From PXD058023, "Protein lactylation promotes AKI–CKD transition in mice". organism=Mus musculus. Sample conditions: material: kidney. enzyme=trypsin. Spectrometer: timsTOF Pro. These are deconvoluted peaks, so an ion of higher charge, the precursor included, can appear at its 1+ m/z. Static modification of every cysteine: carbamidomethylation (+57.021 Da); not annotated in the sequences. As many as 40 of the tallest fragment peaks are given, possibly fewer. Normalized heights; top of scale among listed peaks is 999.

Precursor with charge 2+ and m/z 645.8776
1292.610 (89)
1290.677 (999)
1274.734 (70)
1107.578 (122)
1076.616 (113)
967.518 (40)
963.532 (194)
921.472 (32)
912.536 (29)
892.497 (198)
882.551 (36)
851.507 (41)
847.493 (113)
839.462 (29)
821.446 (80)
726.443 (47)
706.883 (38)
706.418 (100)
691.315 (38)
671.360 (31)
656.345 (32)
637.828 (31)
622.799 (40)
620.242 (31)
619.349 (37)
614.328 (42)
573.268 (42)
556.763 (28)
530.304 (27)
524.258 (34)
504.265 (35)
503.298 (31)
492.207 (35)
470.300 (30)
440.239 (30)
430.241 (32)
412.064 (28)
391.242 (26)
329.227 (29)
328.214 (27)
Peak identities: {"706.418": "y5", "821.446": "y6 +D", "892.497": "y7 +A", "963.532": "y8 +A", "1076.616": "y9 +L", "470.300": "b5", "912.536": "b8 +DLK[+86.0368]", "530.304": "y9-NH3^2"}
Candidate peptides:
- TLLAADLK[+86.0368]GFR (0.90)
Modifications: hydroxyisobutyrylation on K8; Elemental formula: C59H99N15O17; Precursor mass error: +4.9 ppm; Matched intensity: 25%; Measured neutral mass: 1289.741 Da